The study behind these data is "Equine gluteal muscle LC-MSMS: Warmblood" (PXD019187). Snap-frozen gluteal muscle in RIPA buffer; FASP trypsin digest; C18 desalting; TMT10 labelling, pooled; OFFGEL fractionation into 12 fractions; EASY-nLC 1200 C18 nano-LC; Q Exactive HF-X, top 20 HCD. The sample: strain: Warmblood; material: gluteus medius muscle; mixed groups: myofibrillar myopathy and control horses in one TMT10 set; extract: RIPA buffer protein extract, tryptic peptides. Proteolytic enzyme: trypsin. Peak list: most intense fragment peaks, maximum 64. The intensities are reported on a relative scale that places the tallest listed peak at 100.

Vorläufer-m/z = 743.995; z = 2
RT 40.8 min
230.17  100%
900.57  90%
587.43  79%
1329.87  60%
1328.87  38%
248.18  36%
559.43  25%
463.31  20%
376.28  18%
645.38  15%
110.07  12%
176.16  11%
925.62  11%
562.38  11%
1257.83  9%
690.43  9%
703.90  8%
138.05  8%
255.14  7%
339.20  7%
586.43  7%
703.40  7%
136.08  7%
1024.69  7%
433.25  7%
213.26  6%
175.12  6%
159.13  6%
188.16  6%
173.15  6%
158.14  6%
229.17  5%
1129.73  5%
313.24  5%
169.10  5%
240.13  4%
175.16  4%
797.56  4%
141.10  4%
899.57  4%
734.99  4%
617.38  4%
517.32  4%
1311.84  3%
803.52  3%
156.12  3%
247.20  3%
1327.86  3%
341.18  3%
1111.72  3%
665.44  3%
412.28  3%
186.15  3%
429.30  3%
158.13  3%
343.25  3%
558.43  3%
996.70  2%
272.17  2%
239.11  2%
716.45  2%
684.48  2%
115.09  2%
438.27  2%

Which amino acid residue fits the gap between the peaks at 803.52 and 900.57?
The gap is 97.05, which matches proline (P), residue mass 97.05.

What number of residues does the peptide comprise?
Residues: 7.

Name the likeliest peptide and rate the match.
(+229.16)-K(+229.16)PLQVSK(+229.16)
ID confidence: 0.99

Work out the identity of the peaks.
230.17 is cleaved tag, 339.20 is int. PLQ, 376.28 is y(1), 438.27 is int. PLQV, 463.31 is y(2), 559.43 is a(1), 562.38 is y(3), 587.43 is b(1), 684.48 is b(2), 690.43 is y(4), 734.99 is precursor-H2O++, 797.56 is b(3), 803.52 is y(5), 900.57 is y(6), 925.62 is b(4), 996.70 is a(5), 1024.69 is b(5), 1111.72 is b(6)

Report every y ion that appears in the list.
y1, y2, y3, y4, y5 and y6.

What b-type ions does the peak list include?
b1, b2, b3, b4, b5 and b6.

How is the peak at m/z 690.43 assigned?
The signal at m/z 690.43 corresponds to y(4), namely the last 4 residues (QVSK), charge 1+.